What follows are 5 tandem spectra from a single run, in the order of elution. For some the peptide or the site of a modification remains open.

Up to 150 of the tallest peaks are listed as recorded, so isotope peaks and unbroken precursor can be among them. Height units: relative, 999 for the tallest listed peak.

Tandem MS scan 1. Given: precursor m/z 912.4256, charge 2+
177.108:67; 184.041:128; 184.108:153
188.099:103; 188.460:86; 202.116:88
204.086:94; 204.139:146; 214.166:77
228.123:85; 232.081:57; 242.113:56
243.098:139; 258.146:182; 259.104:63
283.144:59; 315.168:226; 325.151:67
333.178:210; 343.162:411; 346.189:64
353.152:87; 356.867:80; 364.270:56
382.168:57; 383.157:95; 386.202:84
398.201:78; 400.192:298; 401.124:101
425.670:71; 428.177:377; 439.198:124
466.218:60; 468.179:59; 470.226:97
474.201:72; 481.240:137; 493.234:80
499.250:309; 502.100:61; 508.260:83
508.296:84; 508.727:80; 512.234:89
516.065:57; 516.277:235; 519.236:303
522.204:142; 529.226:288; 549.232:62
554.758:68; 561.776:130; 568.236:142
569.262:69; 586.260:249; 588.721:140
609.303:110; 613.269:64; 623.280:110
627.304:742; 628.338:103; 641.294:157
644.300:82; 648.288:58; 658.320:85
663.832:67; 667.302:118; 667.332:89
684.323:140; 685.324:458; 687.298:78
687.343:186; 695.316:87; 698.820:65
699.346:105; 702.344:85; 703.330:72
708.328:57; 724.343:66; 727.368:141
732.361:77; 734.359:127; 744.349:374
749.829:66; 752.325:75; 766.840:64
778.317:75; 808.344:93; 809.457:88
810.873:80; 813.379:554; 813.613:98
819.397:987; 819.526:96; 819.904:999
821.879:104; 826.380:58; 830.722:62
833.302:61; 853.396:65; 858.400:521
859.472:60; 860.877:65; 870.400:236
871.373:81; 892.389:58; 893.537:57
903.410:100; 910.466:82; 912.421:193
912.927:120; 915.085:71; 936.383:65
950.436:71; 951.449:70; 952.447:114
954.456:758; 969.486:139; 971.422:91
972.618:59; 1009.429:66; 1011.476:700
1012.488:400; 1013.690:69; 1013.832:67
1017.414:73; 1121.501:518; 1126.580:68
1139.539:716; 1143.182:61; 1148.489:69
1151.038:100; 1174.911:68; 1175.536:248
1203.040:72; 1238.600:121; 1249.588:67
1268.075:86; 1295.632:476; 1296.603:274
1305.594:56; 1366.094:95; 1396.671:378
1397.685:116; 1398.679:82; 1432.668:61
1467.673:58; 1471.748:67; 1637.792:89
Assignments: y3+ +EGK 333.178, y5+ +GE 519.236, y7+ +PA 687.343, y8+ +G 744.349, y10+ +PP(+15.99) 954.456, y11+ +G 1011.476, y12+ +Q 1139.539, y13+ +V 1238.600, y14+ +G 1295.632, y15+ +T 1396.671, y16++ +A 734.359, y18+ +P(+15.99)G 1637.792, y18++ 819.397, b5+ 428.177, b6+ +T 529.226, b7+ +G 586.260, b8+ +V 685.324, b9+ +Q 813.379, b10+ +G 870.400, b15+ 1305.594, y3-H2O+ 315.168, y18-NH3++ 810.873, b7-H2O+ 568.236, b8-H2O+ 667.302, b11-NH3+ 950.436, precursor-H2O++ 903.410, precursor++ 912.421, int P(+15.99)GA 242.113, int EP(+15.99) 243.098, int TGV 258.146, int GPP(+15.99)G 325.151, int P(+15.99)GAT 343.162, int TGVQ 386.202, int P(+15.99)GATGV 499.250, y18++ M+1 819.904, precursor++ M+1 912.927, y15+ M+1 1397.685, y15+ M+2 1398.679
Peptide call: GEP(+15.99)GATGVQGPP(+15.99)GPAGEEGK, 0.70

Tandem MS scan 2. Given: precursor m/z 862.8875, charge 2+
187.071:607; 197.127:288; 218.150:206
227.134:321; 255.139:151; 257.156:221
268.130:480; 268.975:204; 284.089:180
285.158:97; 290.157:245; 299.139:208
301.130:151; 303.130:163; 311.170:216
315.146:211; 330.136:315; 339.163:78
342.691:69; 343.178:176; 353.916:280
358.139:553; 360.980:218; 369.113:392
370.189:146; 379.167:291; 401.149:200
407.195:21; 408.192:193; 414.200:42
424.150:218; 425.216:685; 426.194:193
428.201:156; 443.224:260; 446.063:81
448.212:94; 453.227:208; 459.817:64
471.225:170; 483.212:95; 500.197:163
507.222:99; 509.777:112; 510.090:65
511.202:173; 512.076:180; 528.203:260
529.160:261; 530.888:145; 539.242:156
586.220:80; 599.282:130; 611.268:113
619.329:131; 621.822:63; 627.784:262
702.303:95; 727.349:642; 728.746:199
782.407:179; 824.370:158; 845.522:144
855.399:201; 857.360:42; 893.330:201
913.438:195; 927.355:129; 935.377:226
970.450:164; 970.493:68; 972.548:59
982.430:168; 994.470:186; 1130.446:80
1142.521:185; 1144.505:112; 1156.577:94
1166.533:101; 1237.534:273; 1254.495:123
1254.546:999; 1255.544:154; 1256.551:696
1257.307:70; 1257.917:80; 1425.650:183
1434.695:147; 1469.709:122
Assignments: y7+ 727.349, y9+ +GA 855.399, y13+ 1254.546, y13++ 627.784, b2+ +GE 187.071, b4+ +NG 358.139, b5+ +L 471.225, y13-NH3+ 1237.534, b3-NH3+ 284.089, a5+ 443.224, int P(+15.99)GP 268.130, int NGL 285.158, int ENGL 414.200, int P(+15.99)GDNGA 528.203, y13+ M+1 1255.544
Peptide call: GENGLP(+15.99)GDNGAP(+15.99)GPMGPR, 0.30; else GENGLP(+15.99)GDNGAPGPM(+15.99)GPR, 0.05
Positional isomers that this scan does not fully resolve.

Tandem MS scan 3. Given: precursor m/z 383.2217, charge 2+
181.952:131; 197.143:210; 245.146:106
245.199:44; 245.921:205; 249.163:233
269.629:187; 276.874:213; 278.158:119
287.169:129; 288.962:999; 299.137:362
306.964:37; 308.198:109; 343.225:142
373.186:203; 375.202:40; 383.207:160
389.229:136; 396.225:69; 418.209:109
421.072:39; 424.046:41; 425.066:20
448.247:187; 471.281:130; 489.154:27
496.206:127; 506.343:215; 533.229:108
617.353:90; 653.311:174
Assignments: y2+ +MK 278.158, b4+ 375.202
Peptide call: GAFVLMK, 0.40

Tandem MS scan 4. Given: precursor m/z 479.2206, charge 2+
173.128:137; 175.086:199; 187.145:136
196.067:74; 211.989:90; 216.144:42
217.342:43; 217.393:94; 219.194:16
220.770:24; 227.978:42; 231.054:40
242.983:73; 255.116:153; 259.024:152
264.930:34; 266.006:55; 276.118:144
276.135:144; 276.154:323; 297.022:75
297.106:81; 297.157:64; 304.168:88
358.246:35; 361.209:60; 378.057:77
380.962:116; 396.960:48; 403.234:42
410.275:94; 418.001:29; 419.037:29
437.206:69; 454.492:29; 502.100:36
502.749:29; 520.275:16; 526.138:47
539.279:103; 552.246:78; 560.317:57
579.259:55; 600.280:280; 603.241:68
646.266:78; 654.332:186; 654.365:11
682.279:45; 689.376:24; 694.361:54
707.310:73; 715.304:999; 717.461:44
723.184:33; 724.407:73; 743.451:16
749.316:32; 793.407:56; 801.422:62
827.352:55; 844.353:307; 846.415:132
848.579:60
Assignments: y2+ +DY 297.106, y4+ +FR 600.280, y5+ +D 715.304, y6+ +E 844.353
Peptide call: LEDFRDY, 0.95

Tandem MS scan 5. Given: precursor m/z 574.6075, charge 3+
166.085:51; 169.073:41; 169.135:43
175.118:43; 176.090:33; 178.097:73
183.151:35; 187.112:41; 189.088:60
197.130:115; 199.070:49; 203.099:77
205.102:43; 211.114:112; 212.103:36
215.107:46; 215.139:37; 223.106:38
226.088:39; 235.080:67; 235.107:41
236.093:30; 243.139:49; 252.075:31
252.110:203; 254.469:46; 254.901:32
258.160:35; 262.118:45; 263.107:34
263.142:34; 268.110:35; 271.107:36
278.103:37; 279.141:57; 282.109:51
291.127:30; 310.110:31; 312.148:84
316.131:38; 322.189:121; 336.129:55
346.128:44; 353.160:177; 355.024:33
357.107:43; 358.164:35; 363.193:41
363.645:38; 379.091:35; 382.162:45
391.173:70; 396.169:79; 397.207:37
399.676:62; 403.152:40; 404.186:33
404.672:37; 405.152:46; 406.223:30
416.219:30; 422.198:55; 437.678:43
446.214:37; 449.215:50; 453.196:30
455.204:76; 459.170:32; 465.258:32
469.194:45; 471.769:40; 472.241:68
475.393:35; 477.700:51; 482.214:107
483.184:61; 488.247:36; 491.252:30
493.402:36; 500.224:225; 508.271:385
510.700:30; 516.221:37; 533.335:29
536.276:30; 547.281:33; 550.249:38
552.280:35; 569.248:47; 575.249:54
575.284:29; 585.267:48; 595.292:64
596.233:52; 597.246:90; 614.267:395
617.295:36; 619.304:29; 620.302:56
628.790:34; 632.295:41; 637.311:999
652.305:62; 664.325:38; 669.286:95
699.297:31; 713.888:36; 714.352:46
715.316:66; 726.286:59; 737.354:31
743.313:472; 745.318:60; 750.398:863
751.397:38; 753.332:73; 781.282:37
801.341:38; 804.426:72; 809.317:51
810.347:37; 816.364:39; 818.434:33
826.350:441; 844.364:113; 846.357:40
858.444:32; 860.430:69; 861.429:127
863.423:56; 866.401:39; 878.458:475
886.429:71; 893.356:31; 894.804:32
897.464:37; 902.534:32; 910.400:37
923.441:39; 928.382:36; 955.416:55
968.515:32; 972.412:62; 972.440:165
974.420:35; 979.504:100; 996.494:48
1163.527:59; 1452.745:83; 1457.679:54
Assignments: y1+ +R 175.118, y2+ +F 322.189, y3+ +W 508.271, y4+ +E 637.311, y5+ +I 750.398, y6+ +Q 878.458, y7+ +T 979.504, b2+ +NH 252.110, b3+ +T 353.160, b4+ +F 500.224, b5+ +N 614.267, b6+ +E 743.313, b7+ +T 844.364, b8+ +Q 972.412, y4-H2O+ 619.304, y6-NH3+ 861.429, b2-NH3+ 235.080, b3-NH3+ 336.129, b4-H2O+ 482.214, b5-NH3+ 597.246, b6-NH3+ 726.286, b6-NH3++ 363.645, b7-H2O+ 826.350, a6+ 715.316, a7+ 816.364, int FN 262.118, int EW 316.131, int ETQI 472.241, y5+ M+1 751.397
Peptide call: NHTFNETQIEWFR, 0.99

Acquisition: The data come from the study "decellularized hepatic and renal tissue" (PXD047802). Sample from Mus musculus. Cleaved with trypsin. The instrument used was impact II.